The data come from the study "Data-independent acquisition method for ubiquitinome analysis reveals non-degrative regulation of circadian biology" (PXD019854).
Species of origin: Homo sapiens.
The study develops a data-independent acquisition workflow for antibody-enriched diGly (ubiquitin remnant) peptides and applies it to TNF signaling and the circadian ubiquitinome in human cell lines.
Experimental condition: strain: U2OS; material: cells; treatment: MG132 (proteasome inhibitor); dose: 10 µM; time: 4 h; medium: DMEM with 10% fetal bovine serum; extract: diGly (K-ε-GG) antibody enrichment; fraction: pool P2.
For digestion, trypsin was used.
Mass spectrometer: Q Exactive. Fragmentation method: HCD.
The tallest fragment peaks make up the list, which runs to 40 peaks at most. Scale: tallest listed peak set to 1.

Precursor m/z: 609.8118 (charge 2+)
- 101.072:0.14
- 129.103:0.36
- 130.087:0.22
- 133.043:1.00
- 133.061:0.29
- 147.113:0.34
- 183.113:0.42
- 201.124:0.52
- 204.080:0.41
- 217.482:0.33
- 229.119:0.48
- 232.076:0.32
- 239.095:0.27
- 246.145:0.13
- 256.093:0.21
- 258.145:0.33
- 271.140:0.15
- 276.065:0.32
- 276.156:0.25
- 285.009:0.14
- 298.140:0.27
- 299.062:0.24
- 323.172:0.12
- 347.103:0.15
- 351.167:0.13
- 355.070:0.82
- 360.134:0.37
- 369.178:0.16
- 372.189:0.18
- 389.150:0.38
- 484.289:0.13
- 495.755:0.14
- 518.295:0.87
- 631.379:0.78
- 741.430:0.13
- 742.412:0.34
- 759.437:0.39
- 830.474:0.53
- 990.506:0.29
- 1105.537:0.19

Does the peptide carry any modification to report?
Yes (carbamidomethylation on C3 and a diglycine remnant of ubiquitin on K7).

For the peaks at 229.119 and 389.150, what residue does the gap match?
The peaks are 160.031 apart, matching cysteine (C) with carbamidomethylation with residue mass 160.031.

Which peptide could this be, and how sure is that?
{"LDC(+57.02)AQLK(+114.04)EK": "very strong, 99%"}

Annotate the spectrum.
C(cam) immonium (133.043) | y3 (518.295) | y4 (631.379) | y6 (830.474) | a2 (201.124) | b2 (229.119) | int C(+57.02)A-CO (204.080) | y5 (759.437) | b3 (389.150) | int C(+57.02)AQ (360.134) | y1-H2O (129.103) | y5-NH3 (742.412) | y1 (147.113) | y2-H2O (258.145) | int C(+57.02)A (232.076) | int DC(+57.02) (276.065) | y7 (990.506) | y2 (276.156) | y1-NH3 (130.087) | y8 (1105.537) | int K(+114.04)E (372.189) | int DC(+57.02)A (347.103) | y7 2+ (495.755) | Q immonium (101.072) | int QLK(+114.04) (484.289) | y5-H2O (741.430)